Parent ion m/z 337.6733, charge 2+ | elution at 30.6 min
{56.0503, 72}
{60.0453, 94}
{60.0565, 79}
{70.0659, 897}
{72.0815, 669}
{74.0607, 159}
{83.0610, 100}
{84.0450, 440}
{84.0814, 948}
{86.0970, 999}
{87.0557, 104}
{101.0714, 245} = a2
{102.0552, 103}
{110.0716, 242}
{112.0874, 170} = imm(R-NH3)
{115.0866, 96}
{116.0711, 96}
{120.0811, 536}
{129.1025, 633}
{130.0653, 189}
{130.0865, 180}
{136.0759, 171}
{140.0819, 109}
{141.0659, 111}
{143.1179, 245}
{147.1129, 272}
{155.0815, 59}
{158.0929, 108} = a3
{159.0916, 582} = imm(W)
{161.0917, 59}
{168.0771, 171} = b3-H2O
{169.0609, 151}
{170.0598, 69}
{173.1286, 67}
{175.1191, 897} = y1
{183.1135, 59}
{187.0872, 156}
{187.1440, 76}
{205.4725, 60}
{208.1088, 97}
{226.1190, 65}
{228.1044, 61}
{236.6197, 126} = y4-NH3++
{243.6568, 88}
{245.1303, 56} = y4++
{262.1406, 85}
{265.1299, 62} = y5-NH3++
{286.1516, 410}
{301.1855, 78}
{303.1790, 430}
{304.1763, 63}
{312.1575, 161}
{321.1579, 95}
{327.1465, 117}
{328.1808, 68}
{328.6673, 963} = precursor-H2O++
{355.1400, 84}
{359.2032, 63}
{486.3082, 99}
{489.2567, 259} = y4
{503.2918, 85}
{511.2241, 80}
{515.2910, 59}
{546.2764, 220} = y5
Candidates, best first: {"AGGAWGR": 0.80, "AGGWAGR": 0.05, "anything else": 0.15}
The order of two neighbouring residues is in doubt.
Observed mass: 673.332 Da

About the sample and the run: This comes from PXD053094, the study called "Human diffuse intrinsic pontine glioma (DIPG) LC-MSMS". Species of origin: Homo sapiens. Sample details: material: anti-Flag immunoprecipitate from whole-cell lysate; extract: Flag affinity pull-down, SDS-PAGE gel bands. Peptides were produced with trypsin as the protease. Acquisition details: instrument Q Exactive HF, fragmentation HCD.